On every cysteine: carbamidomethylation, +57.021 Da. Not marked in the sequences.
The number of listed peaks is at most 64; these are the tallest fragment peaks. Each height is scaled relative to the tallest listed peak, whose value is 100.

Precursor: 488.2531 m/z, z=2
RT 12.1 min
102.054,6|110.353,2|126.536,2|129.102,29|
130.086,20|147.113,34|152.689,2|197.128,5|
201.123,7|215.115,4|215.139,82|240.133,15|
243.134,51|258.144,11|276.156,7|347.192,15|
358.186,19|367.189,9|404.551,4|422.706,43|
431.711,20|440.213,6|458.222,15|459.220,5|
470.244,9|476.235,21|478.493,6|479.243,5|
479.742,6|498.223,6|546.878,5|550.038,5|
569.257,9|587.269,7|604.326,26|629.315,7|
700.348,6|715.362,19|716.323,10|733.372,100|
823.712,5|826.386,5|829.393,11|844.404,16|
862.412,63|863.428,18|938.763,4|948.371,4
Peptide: LEEKEAEK [very strong]
Modifications: none; Elemental formula: C41H70N10O17; Monoisotopic mass: 974.4920 Da; Precursor error: -0.4 ppm
Annotation: y1 (147.113) | y2 (276.156) | y3 (347.192) | y4 (476.235) | y5 (604.326) | y6 (733.372) | y6(2+) (367.189) | y7 (862.412) | y7(2+) (431.711) | b2 (243.134) | b5 (629.315) | b6 (700.348) | b7 (829.393) | y1-H2O (129.102) | y1-NH3 (130.086) | y2-H2O (258.144) | y4-H2O (458.222) | y6-H2O (715.362) | y6-H2O(2+) (358.186) | y7-H2O (844.404) | y7-H2O(2+) (422.706) | a2 (215.139) | prec-H2O(2+) (479.243) | prec-NH3(2+) (479.742) | imm. E (102.054)

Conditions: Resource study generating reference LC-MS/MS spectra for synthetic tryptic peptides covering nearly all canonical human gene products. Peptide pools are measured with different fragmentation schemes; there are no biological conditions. Experimental condition: run type: standard. Ions fragmented via HCD. Source: synthetic peptides.